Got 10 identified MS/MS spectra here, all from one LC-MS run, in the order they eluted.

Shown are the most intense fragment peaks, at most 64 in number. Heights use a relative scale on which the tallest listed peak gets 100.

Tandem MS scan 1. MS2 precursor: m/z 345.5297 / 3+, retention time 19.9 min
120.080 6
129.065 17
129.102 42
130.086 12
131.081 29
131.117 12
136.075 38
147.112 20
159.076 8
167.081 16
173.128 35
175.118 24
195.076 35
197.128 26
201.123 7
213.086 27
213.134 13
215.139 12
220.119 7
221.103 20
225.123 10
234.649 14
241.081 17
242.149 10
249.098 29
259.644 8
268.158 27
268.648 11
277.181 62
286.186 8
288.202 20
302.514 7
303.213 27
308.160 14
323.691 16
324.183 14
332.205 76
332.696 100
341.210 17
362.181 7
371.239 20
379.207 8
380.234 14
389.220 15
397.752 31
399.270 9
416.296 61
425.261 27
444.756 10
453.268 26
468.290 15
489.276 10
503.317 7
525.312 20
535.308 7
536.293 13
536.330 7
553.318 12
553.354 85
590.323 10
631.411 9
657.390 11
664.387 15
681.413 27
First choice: (pyro)-QEIQHLRK, 99%
Mods: cyclisation to pyroglutamate on the N-terminus
Explained intensity: 45%
Measured neutral mass: 1033.567 Da
Stretches of unproven order: Q1-E2
Explained peaks: 147.112 [y1]; 303.213 [y2]; 416.296 [y3]; 553.354 [y4]; 277.181 [y4^2]; 681.413 [y5]; 341.210 [y5^2]; 397.752 [y6^2]; 241.081 [b2]; 129.102 [y1-18]; 130.086 [y1-17]; 286.186 [y2-17]; 399.270 [y3-17]; 536.330 [y4-17]; 664.387 [y5-17]; 332.696 [y5-17^2]; 453.268 [y7-18^2]; 213.086 [a2]; 242.149 [internal-IQ]; 379.207 [internal-IQH]; 535.308 [internal-QHLR]

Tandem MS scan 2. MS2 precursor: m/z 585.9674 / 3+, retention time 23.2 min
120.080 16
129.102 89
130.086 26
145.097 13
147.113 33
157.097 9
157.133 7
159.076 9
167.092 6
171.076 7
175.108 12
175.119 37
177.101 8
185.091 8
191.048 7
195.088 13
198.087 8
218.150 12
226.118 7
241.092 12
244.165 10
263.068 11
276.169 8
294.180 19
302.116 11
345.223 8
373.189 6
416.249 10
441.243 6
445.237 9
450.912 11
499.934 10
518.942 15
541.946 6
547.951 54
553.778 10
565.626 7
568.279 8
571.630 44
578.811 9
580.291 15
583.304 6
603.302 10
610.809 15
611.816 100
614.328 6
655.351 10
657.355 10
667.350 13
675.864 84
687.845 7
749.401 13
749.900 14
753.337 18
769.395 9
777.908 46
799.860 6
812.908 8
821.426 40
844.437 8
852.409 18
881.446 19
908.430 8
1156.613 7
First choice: (carb)-ASGFKGQRPETLHER, 99%
Mods: carbamylation on the N-terminus
Explained intensity: 48%
Measured neutral mass: 1754.880 Da
Stretches of unproven order: Q7-R8, P9-E10, T11-E14
Explained peaks: 175.119 [y1]; 655.351 [y5]; 881.446 [y7]; 583.304 [y9^2]; 611.816 [y10^2]; 675.864 [y11^2]; 749.401 [y12^2]; 499.934 [y12^3]; 777.908 [y13^2]; 518.942 [y13^3]; 821.426 [y14^2]; 547.951 [y14^3]; 603.302 [y10-17^2]; 667.350 [y11-17^2]; 769.395 [y13-17^2]; 812.908 [y14-17^2]; 241.092 [b3-18]; 580.291 [p-17^3]; 120.080 [Imm-F]; 749.900 [y12^2+i]

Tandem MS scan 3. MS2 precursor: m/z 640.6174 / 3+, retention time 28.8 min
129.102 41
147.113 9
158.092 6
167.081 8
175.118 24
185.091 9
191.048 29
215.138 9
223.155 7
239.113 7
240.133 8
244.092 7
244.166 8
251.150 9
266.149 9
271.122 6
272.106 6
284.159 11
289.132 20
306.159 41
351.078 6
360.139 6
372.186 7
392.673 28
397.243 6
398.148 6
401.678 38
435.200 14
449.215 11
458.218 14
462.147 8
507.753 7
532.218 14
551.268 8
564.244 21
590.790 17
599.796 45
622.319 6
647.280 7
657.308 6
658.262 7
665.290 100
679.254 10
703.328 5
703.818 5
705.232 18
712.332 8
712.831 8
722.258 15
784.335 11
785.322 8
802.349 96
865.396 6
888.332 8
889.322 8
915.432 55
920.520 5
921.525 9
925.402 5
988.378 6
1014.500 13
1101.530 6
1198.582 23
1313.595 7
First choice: (carb)-M(ox)C(cam)KQDPSVLHTEEMR, 99%
Mods: carbamylation on the N-terminus, oxidation on M1 and carbamidomethylation on C2
Explained intensity: 85%
Measured neutral mass: 1918.830 Da
Stretches of unproven order: K3-Q4
Explained peaks: 175.118 [y1]; 306.159 [y2]; 435.200 [y3]; 564.244 [y4]; 665.290 [y5]; 802.349 [y6]; 401.678 [y6^2]; 915.432 [y7]; 458.218 [y7^2]; 1014.500 [y8]; 507.753 [y8^2]; 1101.530 [y9]; 551.268 [y9^2]; 1198.582 [y10]; 599.796 [y10^2]; 657.308 [y11^2]; 865.396 [y14^2]; 191.048 [b1]; 351.078 [b2]; 722.258 [b5]; 158.092 [y1-17]; 289.132 [y2-17]; 647.280 [y5-18]; 784.335 [y6-18]; 785.322 [y6-17]; 392.673 [y6-18^2]; 449.215 [y7-18^2]; 590.790 [y10-18^2]; 712.332 [y12-18^2]; 712.831 [y12-17^2]; 462.147 [b3-17]; 658.262 [b5-64]; 705.232 [b5-17]; 888.332 [b7-18]; 889.322 [b7-17]; 988.378 [b8-17]; 167.081 [internal-PS-18]; 185.091 [internal-PS]; 223.155 [internal-LH-28]; 239.113 [internal-HT]; 244.092 [internal-QD]; 251.150 [internal-LH]; 266.149 [internal-PSV-18]; 284.159 [internal-PSV]; 360.139 [internal-TEE]; 372.186 [internal-KQD]; 397.243 [internal-PSVL]; 532.218 [internal-C(cam)KQD]

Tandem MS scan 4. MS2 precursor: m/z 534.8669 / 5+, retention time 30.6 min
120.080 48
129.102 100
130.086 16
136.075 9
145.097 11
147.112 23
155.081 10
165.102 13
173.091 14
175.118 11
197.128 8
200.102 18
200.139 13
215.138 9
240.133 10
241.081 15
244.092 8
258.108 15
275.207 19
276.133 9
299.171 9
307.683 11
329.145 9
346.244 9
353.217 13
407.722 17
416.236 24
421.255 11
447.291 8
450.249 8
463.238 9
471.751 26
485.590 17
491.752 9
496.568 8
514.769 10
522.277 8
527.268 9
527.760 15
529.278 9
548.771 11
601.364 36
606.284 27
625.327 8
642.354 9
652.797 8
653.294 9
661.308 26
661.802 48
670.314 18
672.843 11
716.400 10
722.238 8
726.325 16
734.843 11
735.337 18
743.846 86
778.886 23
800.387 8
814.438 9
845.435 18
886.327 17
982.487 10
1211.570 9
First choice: (carb)-KKDQVTAQEIFQDNHEDGPTAKK, 99%
Mods: carbamylation on the N-terminus
Explained intensity: 74%
Measured neutral mass: 2669.298 Da
Stretches of unproven order: K1-V5, T6-A7, E16-D17, G18-P19
Explained peaks: 147.112 [y1]; 275.207 [y2]; 346.244 [y3]; 447.291 [y4]; 601.364 [y6]; 845.435 [y8]; 982.487 [y9]; 491.752 [y9^2]; 548.771 [y10^2]; 1211.570 [y11]; 606.284 [y11^2]; 670.314 [y12^2]; 743.846 [y13^2]; 800.387 [y14^2]; 642.354 [b5]; 814.438 [b7]; 407.722 [b7^2]; 471.751 [b8^2]; 129.102 [y1-18]; 130.086 [y1-17]; 661.308 [y12-18^2]; 661.802 [y12-17^2]; 734.843 [y13-18^2]; 735.337 [y13-17^2]; 625.327 [b5-17]; 463.238 [b8-17^2]; 527.268 [b9-18^2]; 527.760 [b9-17^2]; 778.886 [b13-18^2]; 145.097 [internal-TA-28]; 155.081 [internal-GP]; 173.091 [internal-TA]; 200.102 [internal-AQ]; 200.139 [internal-AK]; 244.092 [internal-DQ]; 258.108 [internal-QE]; 276.133 [internal-FQ]; 329.145 [internal-AQE]; 120.080 [Imm-F]

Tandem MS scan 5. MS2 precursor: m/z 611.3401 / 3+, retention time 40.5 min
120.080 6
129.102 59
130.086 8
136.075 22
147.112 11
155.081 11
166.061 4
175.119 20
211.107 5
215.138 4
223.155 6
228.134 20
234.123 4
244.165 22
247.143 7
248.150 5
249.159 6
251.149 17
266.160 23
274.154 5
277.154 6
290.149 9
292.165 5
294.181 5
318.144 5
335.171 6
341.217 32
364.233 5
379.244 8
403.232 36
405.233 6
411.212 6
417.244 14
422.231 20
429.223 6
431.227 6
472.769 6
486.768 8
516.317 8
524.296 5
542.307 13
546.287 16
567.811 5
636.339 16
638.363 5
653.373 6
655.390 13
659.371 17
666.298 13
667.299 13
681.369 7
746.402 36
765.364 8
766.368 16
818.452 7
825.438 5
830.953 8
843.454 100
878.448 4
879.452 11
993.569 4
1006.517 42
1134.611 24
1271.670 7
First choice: (carb)-KYIIHKYPSLELER, 99%
Mods: carbamylation on the N-terminus
Explained intensity: 56%
Measured neutral mass: 1830.998 Da
Stretches of unproven order: L12-E13
Explained peaks: 175.119 [y1]; 417.244 [y3]; 546.287 [y4]; 659.371 [y5]; 746.402 [y6]; 843.454 [y7]; 422.231 [y7^2]; 1006.517 [y8]; 1134.611 [y9]; 567.811 [y9^2]; 1271.670 [y10]; 636.339 [y10^2]; 830.953 [y13^2]; 335.171 [b2]; 825.438 [y7-18]; 318.144 [b2-17]; 431.227 [b3-17]; 681.369 [b5-17]; 405.233 [b6-17^2]; 486.768 [b7-17^2]; 223.155 [internal-IH-28]; 249.159 [internal-YI-28]; 251.149 [internal-IH]; 266.160 [internal-HK]; 277.154 [internal-YI]; 292.165 [internal-KY]; 364.233 [internal-IIH]; 379.244 [internal-IHK]; 429.223 [internal-HKY]; 542.307 [internal-IHKY]; 136.075 [Imm-Y]

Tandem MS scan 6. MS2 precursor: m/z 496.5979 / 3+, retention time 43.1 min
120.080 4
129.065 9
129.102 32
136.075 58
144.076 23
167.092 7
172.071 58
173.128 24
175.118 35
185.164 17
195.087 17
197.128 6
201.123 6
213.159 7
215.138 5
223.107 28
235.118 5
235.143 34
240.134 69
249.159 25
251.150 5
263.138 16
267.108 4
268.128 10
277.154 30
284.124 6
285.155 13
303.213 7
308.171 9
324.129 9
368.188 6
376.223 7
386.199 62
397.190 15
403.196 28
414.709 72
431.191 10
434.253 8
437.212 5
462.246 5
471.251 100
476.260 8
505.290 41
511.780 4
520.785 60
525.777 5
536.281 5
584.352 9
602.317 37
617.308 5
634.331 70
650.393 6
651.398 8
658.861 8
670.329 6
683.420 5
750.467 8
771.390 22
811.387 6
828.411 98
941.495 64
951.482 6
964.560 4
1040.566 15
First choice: (carb)-QLYVLGHEAMKR, 99%
Mods: carbamylation on the N-terminus
Explained intensity: 77%
Measured neutral mass: 1486.772 Da
Stretches of unproven order: none
Explained peaks: 175.118 [y1]; 303.213 [y2]; 434.253 [y3]; 505.290 [y4]; 634.331 [y5]; 771.390 [y6]; 386.199 [y6^2]; 828.411 [y7]; 414.709 [y7^2]; 941.495 [y8]; 471.251 [y8^2]; 1040.566 [y9]; 520.785 [y9^2]; 602.317 [y10^2]; 658.861 [y11^2]; 172.071 [b1]; 285.155 [b2]; 617.308 [y5-17]; 811.387 [y7-17]; 462.246 [y8-18^2]; 511.780 [y9-18^2]; 268.128 [b2-17]; 431.191 [b3-17]; 144.076 [a1]; 167.092 [internal-GH-28]; 185.164 [internal-VL-28]; 195.087 [internal-GH]; 213.159 [internal-VL]; 235.143 [internal-YV-28]; 249.159 [internal-LY-28]; 263.138 [internal-YV]; 267.108 [internal-HE]; 277.154 [internal-LY]; 308.171 [internal-LGH]; 324.129 [internal-GHE]; 376.223 [internal-LYV]; 437.212 [internal-LGHE]; 136.075 [Imm-Y]

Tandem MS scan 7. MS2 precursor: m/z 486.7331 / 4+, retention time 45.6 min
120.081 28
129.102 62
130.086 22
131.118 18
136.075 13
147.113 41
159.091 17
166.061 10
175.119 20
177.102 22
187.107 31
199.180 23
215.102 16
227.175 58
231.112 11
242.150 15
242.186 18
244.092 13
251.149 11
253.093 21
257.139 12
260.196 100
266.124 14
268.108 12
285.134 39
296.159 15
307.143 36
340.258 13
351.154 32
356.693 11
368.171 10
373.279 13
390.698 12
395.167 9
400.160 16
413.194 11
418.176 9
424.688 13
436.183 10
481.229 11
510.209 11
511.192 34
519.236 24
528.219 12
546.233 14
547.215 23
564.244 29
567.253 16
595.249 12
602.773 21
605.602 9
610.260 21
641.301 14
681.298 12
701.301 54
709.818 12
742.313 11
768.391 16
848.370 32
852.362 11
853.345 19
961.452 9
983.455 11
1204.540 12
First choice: LQFHDVAGDIFHQQ(deam)C(cam)K, 98%
Mods: deamidation on Q14 and carbamidomethylation on C15
Explained intensity: 47%
Measured neutral mass: 1942.903 Da
Stretches of unproven order: L1-Q2, G8-D9
Explained peaks: 147.113 [y1]; 307.143 [y2]; 436.183 [y3]; 564.244 [y4]; 701.301 [y5]; 351.154 [y5^2]; 848.370 [y6]; 424.688 [y6^2]; 961.452 [y7]; 481.229 [y7^2]; 567.253 [y9^2]; 1204.540 [y10]; 602.773 [y10^2]; 709.818 [y12^2]; 519.236 [y13^3]; 242.150 [b2]; 641.301 [b5]; 983.455 [b9]; 129.102 [y1-18]; 130.086 [y1-17]; 418.176 [y3-18]; 546.233 [y4-18]; 547.215 [y4-17]; 244.092 [internal-AGD]; 395.167 [internal-HQQ(deam)]; 400.160 [internal-FHD]; 413.194 [internal-QFH]; 528.219 [internal-QFHD]; 120.081 [Imm-F]

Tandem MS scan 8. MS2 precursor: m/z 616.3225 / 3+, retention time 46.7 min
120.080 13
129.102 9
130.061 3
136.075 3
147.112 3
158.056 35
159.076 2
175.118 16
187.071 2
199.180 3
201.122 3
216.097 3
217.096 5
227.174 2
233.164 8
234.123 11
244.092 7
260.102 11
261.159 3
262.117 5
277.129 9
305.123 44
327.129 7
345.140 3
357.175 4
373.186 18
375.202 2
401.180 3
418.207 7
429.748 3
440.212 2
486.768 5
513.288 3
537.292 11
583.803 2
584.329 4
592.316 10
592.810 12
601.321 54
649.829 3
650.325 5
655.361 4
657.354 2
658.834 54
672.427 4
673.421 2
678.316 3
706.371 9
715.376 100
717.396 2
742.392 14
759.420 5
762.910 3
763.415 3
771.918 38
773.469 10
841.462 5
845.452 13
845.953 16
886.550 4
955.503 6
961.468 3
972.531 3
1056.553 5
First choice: (carb)-NFILDQTNVSAAAQRR, 99%
Mods: carbamylation on the N-terminus
Explained intensity: 83%
Measured neutral mass: 1845.946 Da
Stretches of unproven order: S10-R15
Explained peaks: 175.118 [y1]; 759.420 [y7]; 429.748 [y8^2]; 972.531 [y9]; 486.768 [y9^2]; 537.292 [y10^2]; 601.321 [y11^2]; 658.834 [y12^2]; 715.376 [y13^2]; 771.918 [y14^2]; 845.452 [y15^2]; 158.056 [b1]; 305.123 [b2]; 418.207 [b3]; 584.329 [y5-17]; 655.361 [y6-17]; 742.392 [y7-17]; 841.462 [y8-17]; 955.503 [y9-17]; 1056.553 [y10-17]; 592.316 [y11-18^2]; 592.810 [y11-17^2]; 649.829 [y12-18^2]; 650.325 [y12-17^2]; 706.371 [y13-18^2]; 762.910 [y14-18^2]; 401.180 [b3-17]; 130.061 [a1]; 277.129 [a2]; 159.076 [internal-SA]; 199.180 [internal-IL-28]; 216.097 [internal-TN]; 227.174 [internal-IL]; 233.164 [internal-FI-28]; 244.092 [internal-DQ]; 261.159 [internal-FI]; 327.129 [internal-DQT-18]; 345.140 [internal-DQT]; 357.175 [internal-LDQ]; 120.080 [Imm-F]; 763.415 [y14-18^2+i]; 845.953 [y15^2+i]

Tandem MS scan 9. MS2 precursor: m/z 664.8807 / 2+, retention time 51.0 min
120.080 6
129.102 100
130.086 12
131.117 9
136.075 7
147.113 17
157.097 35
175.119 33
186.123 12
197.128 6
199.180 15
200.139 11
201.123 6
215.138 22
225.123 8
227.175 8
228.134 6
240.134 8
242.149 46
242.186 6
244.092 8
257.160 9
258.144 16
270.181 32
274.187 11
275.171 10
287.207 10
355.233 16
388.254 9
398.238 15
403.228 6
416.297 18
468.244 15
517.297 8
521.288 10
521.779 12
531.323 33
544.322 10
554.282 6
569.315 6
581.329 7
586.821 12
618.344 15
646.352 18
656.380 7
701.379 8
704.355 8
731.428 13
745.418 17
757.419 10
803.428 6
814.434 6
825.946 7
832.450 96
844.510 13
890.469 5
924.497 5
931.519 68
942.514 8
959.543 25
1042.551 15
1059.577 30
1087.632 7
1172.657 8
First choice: (carb)-LLQVSVDDRLK, 99%
Mods: carbamylation on the N-terminus
Explained intensity: 58%
Measured neutral mass: 1327.747 Da
Stretches of unproven order: R9-L10
Explained peaks: 147.113 [y1]; 416.297 [y3]; 531.323 [y4]; 646.352 [y5]; 745.418 [y6]; 832.450 [y7]; 931.519 [y8]; 1059.577 [y9]; 1172.657 [y10]; 157.097 [b1]; 270.181 [b2]; 398.238 [b3]; 130.086 [y1-17]; 814.434 [y7-18]; 1042.551 [y9-17]; 521.288 [y9-18^2]; 521.779 [y9-17^2]; 129.102 [a1]; 242.186 [a2]; 200.139 [internal-QV-28]; 228.134 [internal-QV]; 242.149 [internal-LQ]

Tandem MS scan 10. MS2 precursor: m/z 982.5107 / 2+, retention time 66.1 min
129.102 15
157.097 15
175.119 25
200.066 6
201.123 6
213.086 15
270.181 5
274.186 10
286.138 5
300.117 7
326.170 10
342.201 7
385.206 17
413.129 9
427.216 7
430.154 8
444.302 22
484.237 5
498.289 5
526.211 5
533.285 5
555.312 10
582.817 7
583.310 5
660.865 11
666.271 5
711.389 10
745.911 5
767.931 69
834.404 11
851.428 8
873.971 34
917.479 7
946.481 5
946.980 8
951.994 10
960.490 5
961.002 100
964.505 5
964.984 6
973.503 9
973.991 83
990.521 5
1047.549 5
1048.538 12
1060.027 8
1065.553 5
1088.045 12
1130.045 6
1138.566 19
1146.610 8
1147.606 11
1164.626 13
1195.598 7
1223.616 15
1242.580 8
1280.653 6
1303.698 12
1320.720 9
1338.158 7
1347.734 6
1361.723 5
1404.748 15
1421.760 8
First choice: (carb)-SSPDLTGVVTIYEDLRR, 99%
Mods: carbamylation on the N-terminus
Explained intensity: 61%
Measured neutral mass: 1963.007 Da
Stretches of unproven order: P3-D4, G7-V8, Y12-D14, L15-R16
Explained peaks: 175.119 [y1]; 444.302 [y3]; 851.428 [y6]; 964.505 [y7]; 1065.553 [y8]; 533.285 [y8^2]; 1164.626 [y9]; 582.817 [y9^2]; 1320.720 [y11]; 660.865 [y11^2]; 1421.760 [y12]; 711.389 [y12^2]; 767.931 [y13^2]; 873.971 [y15^2]; 917.479 [y16^2]; 430.154 [b4]; 834.404 [y6-17]; 1047.549 [y8-18]; 1048.538 [y8-17]; 1146.610 [y9-18]; 1147.606 [y9-17]; 1303.698 [y11-17]; 1404.748 [y12-17]; 200.066 [b2-18]; 973.503 [p-18^2]; 973.991 [p-17^2]; 129.102 [internal-GV-28]; 157.097 [internal-GV]; 201.123 [internal-VT]; 213.086 [internal-PD]; 300.117 [internal-SPD]; 326.170 [internal-PDL]; 427.216 [internal-PDLT]; 484.237 [internal-PDLTG]

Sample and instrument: Species of origin: Homo sapiens. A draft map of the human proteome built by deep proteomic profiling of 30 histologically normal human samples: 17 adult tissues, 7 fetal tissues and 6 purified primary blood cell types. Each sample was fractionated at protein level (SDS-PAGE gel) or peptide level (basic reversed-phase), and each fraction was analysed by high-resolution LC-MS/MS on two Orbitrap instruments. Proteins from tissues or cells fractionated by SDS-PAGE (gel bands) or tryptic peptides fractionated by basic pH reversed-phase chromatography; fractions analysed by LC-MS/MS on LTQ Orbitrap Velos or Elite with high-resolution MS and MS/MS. Sample conditions: clinical group: histologically normal; time: fetal; material: testis; extract: basic reversed-phase peptide fractionation; method: basic reversed-phase fractionation, LTQ Orbitrap Elite; fraction: 12. Protein cleavage by trypsin. Fragmentation: HCD.